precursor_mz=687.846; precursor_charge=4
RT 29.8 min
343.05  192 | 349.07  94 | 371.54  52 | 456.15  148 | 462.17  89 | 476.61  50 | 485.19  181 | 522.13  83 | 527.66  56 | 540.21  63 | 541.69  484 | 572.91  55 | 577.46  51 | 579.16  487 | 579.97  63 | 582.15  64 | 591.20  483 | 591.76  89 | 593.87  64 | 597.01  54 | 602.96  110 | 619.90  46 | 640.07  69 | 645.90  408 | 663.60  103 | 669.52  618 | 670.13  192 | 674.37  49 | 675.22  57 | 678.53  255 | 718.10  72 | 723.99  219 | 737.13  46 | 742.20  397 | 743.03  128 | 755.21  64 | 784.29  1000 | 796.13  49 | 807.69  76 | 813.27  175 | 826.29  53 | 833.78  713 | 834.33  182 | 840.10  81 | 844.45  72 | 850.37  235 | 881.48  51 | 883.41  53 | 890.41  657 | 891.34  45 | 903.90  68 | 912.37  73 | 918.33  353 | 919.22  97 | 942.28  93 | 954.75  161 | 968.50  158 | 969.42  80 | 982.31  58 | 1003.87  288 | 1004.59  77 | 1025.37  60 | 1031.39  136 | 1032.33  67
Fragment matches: 456.15 -> y4; 742.20 -> y7 +NTA; 371.54 -> y7++; 813.27 -> y8 +A; 1031.39 -> y10 +M[+15.9949]A; 645.90 -> y12++ +RC; 485.19 -> y13+++ +Y; 784.29 -> y14++ +L; 591.76 -> b12++; 968.50 -> b18++; 850.37 -> b16-H2O++; 1003.87 -> b19++ or y19-H2O++; 743.03 -> y7 13C; 1032.33 -> y10 13C
Proposed peptide: LVIAQAQVSNTGLYRCM[+15.9949]AANTAGDHK
Conf.: 0.90
Competing matches: none close
Chemical formula: C115H190N36O38S2
Calculated monoisotopic mass: 2747.3483 Da
Intensity explained: 32%
Bond coverage: 7 of 25
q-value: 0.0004
From protein: Hemicentin-1 (HMCN1, Q96RW7)
Position in protein: 1790-1815
Organism: Homo sapiens
Precursor neutral mass: 2747.355 Da
Order taken from the database: L1-G12, R15-C16, M17-A18, N20-A22, G23-K26

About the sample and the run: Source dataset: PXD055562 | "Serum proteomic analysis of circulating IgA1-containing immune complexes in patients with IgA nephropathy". The sample is from Homo sapiens. The enzyme used for digestion was trypsin. MS used: LTQ Orbitrap Velos. Fragments were measured at unit resolution, so match them within 0.5 m/z.